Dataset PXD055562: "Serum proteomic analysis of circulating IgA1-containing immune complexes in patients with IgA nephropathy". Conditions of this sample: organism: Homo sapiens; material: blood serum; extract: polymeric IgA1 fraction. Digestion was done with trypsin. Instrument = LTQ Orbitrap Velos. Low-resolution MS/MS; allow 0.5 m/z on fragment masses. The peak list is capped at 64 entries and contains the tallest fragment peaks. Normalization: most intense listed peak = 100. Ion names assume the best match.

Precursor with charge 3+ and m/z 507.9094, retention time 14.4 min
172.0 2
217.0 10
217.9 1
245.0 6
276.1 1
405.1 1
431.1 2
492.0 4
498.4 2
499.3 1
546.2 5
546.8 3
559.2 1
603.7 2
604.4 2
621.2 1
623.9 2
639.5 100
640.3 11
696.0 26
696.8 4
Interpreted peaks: 546.2 [y10^2]; 639.5 [y12^2]; 696.0 [y13^2]; 245.0 [b2]; 217.0 [a2]
Match: MIADAGDKVTDEEK, 0.70; else MIADAGDKVTEDEK, 0.30
The evidence is split between these peptides.